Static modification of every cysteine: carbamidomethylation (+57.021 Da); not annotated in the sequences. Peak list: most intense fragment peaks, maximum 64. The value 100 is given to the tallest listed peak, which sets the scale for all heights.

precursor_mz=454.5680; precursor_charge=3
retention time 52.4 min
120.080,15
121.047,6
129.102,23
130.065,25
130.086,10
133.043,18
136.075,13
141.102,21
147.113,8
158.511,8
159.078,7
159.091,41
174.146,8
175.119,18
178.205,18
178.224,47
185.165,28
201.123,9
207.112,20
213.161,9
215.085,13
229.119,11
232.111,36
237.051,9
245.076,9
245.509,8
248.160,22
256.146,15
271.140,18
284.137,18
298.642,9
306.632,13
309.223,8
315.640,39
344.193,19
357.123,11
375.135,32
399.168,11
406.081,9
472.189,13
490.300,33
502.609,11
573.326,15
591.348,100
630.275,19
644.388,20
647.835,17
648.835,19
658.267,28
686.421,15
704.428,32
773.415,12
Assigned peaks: 147.11 = y(1), 248.16 = y(2), 490.30 = y(3), 591.35 = y(4), 704.43 = y(5), 375.14 = b(3), 472.19 = b(4), 658.27 = b(5), 129.10 = y(1)-H2O, 130.09 = y(1)-NH3, 686.42 = y(5)-H2O, 357.12 = b(3)-H2O, 133.04 = a(1), 232.11 = a(2), 630.28 = a(5), 344.19 = int. TK[GG], 399.17 = int. DPW, 159.09 = W immonium
Call: CVDPWLTK[GG]TK [0.99]
Matched intensity: 47%
Bond coverage: 7 of 9
From protein: E3 ubiquitin-protein ligase RNF13 (RNF13, O43567)
Residues: 266-275
Observed mass: 1360.682 Da
Residues the ladder does not order: C1-D3

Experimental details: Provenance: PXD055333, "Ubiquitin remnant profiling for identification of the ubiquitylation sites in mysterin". Taxonomy: Homo sapiens. Digestion protease: trypsin. MS instrument: Orbitrap Fusion Lumos | fragmentation: HCD.